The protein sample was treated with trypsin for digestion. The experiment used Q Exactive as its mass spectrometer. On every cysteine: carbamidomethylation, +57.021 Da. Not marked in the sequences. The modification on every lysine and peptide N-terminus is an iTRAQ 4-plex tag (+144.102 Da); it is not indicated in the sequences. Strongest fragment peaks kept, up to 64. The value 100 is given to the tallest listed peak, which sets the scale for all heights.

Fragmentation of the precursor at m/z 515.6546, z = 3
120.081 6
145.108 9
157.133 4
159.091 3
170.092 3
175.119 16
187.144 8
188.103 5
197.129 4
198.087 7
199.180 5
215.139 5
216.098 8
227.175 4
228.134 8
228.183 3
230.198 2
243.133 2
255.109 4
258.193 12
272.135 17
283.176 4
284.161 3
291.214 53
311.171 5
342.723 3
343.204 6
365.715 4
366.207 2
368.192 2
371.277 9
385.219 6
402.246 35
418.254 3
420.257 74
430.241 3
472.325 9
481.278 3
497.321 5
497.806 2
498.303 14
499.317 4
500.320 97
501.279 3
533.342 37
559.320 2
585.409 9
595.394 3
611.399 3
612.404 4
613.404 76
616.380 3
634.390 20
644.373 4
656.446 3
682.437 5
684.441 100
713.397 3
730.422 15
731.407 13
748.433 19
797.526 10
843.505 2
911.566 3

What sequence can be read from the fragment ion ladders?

With m/z 515.6546 and charge 3+, the precursor has a neutral mass of 1543.942 Da.

y series, reading in from the C-terminus, initial value water plus a proton (19.018):
y1 291.214: +272.196 = K(+144.10)
y2 420.257: +129.043 = E
y3 533.342: +113.085 = L/I
y4 634.390: +101.048 = T
y5 748.433: +114.043 = N
Interval from the last y ion to the full peptide (MH+): 796.52 = an unassigned stretch

Beginning at a proton (1.007), read the b ions from the N-terminus:
b1 258.193: +257.186 = L/I with the terminal +144.10
b2 371.277: +113.084 = L/I
b3 500.320: +129.043 = E
b4 613.404: +113.084 = L/I
b5 684.441: +71.037 = A
b6 797.526: +113.085 = L/I
b7 911.566: +114.040 = N

The peptide LLEIAINTLEK is the match, with a theoretical mass of 1543.943 Da. These steps cannot tell L from I.

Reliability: 0.99
Matched peaks: 145.108 (whole tag) | 187.144 (int TL-CO) | 188.103 (int NT-CO) | 197.129 (int TL-H2O) | 198.087 (int NT-H2O) | 215.139 (int TL) | 216.098 (int NT) | 228.134 (int IN) | 230.198 (a1) | 243.133 (int LE) | 258.193 (b1) | 291.214 (y1) | 365.715 (y5-H2O++) | 366.207 (y5-NH3++) | 371.277 (b2) | 402.246 (y2-H2O) | 420.257 (y2) | 472.325 (a3) | 500.320 (b3) | 533.342 (y3) | 585.409 (a4) | 595.394 (b4-H2O) | 613.404 (b4) | 616.380 (y4-H2O) | 634.390 (y4) | 656.446 (a5) | 684.441 (b5) | 730.422 (y5-H2O) | 731.407 (y5-NH3) | 748.433 (y5) | 797.526 (b6) | 843.505 (y6-H2O) | 911.566 (b7)